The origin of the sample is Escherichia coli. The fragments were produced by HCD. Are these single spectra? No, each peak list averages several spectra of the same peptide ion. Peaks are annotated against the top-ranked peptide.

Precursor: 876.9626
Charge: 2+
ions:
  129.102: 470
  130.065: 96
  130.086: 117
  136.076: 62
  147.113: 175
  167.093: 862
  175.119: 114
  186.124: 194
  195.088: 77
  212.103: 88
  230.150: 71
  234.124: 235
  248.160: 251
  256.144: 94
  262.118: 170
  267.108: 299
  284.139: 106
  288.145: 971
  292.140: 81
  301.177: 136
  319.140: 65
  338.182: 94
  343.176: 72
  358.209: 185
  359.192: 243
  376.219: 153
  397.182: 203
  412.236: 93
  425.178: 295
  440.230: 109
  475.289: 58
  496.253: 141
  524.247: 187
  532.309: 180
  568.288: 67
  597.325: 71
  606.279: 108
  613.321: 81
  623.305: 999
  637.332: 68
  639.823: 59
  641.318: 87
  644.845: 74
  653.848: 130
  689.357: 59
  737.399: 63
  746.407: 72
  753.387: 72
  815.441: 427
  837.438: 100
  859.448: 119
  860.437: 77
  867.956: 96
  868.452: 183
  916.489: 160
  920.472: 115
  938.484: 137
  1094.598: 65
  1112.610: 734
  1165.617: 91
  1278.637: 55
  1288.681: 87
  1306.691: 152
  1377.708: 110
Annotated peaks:
- b5-H2O, 623.305
- y10, 1112.610
- y1-H2O, 129.102
- y7, 815.441
- y2, 248.160
- y3-NH3, 359.192
- a2, 234.124
- internal GK, 186.124
- y3-H2O, 358.209
- p-NH3++, 868.452
- y5, 532.309
- y1, 147.113
- b2, 262.118
- y8, 916.489
- y3, 376.219
- y11, 1306.691
- b8, 938.484
- y11++, 653.848
- y1-NH3, 130.086
- b8-H2O, 920.472
- b12, 1377.708
- internal PWGV, 440.230
- internal PW, 284.139
- b7, 837.438
- p-H2O++, 867.956
- internal PW-CO, 256.144
- b5, 641.318
- y11-H2O, 1288.681
- a5, 613.321
- internal H(cam)P, 292.140
- y11-H2O++, 644.845
- internal WGV, 343.176
- b13++, 753.387
- y13++, 746.407
- y2-H2O, 230.150
- internal PWGVQ, 568.288
- b3, 319.140
- y10-H2O, 1094.598
- y13-H2O++, 737.399
- b12++, 689.357
- b11++, 639.823
- y4, 475.289
- b11, 1278.637
Peptide: NFGKH(cam)PVTPWGVQTK
Chance of being right: 99%
Share of listed intensity explained: 63%
Backbone bonds with an ion: 11 of 14
From protein: Large ribosomal subunit protein uL2 (rplB, P60422)
Species: Escherichia coli